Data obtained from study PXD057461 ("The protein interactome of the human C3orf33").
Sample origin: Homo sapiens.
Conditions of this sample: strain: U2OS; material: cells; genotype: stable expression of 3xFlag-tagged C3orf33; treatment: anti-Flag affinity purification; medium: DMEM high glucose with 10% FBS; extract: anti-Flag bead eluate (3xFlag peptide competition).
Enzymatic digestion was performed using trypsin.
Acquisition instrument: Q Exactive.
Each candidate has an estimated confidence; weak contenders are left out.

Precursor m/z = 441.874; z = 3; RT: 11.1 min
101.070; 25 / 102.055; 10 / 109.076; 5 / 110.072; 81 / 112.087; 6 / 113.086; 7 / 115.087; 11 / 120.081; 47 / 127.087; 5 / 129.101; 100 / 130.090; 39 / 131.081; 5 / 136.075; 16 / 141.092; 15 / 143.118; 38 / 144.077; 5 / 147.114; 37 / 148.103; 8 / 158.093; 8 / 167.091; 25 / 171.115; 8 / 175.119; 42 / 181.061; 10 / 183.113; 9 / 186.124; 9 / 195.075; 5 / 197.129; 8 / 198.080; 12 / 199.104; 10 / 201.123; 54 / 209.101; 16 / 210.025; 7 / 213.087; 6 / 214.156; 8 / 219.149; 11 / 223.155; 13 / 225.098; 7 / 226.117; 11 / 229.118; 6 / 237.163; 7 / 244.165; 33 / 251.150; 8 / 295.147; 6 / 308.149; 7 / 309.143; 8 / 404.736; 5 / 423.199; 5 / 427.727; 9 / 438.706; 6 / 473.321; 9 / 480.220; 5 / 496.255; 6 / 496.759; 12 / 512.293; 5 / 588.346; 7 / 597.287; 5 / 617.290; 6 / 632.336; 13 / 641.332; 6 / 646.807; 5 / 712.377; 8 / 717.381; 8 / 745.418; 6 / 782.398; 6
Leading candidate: H[+57.0215]EVGHIDNSMK
Certainty: very low, 10%
Also possible: [+57.0215]-HEVGHIDNSMK, very low, 10%; HEVGH[+57.0215]IDNSMK, very low, 10%; none of these, moderate, 70%
The peaks do not settle the modification site.
Neutral mass: 1322.600 Da
Fragment matches (top candidate): y1 at 147.114; b3 at 423.199; b4 at 480.220; b5++ at 309.143; y1-H2O at 129.101; a1 at 167.091; immonium E at 102.055; immonium H at 110.072